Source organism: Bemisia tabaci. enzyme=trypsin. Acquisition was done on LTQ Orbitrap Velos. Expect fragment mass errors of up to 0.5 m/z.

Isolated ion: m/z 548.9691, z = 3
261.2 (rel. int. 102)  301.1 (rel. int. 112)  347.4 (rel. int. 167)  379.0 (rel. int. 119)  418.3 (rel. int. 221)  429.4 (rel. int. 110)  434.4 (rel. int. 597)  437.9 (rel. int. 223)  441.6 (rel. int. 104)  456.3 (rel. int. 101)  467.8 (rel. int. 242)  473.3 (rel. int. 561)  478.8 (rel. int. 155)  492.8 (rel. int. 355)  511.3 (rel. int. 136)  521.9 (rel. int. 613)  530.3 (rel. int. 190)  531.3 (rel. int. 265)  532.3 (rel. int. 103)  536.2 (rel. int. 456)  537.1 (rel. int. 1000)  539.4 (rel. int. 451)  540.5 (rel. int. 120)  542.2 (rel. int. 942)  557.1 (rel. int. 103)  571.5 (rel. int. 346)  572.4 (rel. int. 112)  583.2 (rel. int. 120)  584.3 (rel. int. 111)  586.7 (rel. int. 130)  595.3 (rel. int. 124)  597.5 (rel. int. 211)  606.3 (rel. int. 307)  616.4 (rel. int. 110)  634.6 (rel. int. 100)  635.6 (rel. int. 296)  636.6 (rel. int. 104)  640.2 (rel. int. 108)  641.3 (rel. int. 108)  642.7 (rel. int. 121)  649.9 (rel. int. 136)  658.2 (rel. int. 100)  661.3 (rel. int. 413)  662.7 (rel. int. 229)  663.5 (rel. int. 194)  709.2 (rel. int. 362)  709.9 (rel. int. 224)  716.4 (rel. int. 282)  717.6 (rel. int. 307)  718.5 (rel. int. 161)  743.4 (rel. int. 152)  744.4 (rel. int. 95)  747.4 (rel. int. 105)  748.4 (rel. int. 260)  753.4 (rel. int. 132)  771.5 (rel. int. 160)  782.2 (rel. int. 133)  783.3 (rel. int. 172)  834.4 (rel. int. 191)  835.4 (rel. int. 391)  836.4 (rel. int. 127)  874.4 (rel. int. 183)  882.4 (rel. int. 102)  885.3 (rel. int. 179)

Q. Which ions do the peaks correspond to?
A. 661.3: y(6) | 874.4: y(8) | 437.9: y(8) 2+ | 595.3: y(11) 2+ | 716.4: y(13) 2+ | 456.3: b(4) | 658.2: b(6) | 771.5: b(7) | 885.3: b(8) | 492.8: b(9) 2+ | 606.3: b(11) 2+ | 649.9: b(12) 2+ | 539.4: b(5)-H2O | 434.4: y(4) or b(8)-H2O 2+ | 540.5: b(5)-H2O M+1

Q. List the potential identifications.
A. VNELTTINVNLSATR (prob. 99%)

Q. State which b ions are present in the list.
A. b4, b6, b7, b8, b9, b11 and b12.

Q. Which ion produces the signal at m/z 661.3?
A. Identity of m/z 661.3: y(6) - the last 6 residues (NLSATR), charge 1+.

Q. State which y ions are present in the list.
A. y6, y8, y11 and y13.